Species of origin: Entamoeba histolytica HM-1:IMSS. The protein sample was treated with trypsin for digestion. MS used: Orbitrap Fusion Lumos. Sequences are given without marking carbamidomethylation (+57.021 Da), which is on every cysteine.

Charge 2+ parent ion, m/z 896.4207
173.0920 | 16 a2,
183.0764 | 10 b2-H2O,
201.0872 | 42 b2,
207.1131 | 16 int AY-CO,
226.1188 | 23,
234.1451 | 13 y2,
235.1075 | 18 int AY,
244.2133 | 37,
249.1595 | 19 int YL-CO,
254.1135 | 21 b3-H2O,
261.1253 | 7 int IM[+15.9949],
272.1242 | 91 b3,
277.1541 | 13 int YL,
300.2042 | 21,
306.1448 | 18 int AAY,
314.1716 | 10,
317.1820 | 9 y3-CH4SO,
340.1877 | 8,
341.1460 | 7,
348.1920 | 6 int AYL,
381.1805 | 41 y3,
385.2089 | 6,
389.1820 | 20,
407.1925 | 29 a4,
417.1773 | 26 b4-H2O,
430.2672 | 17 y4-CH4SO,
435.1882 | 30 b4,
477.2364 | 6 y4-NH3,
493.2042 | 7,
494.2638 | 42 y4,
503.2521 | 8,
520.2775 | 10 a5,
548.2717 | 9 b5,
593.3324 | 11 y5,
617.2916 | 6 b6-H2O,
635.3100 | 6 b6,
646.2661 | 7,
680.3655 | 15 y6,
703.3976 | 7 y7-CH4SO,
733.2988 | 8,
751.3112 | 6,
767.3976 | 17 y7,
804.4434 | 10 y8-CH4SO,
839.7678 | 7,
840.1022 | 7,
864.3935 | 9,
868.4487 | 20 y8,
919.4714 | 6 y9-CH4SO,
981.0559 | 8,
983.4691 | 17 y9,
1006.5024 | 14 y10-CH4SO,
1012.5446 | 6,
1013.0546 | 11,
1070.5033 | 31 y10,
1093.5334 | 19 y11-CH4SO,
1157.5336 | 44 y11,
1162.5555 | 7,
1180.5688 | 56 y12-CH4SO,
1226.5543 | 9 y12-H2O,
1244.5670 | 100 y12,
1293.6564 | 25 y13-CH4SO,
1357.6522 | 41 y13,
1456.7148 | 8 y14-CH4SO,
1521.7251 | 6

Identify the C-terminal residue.
Lysine (K)

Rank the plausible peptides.
EAAYLSSSDTSSVIM[+15.9949]SK (high, 99%)

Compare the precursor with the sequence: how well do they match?
We calculate m/z 896.4195, so the error is +1.4 ppm.

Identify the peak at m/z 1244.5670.
m/z 1244.5670: y12, the last 12 residues (SSSDTSSVIMSK), charge 1+.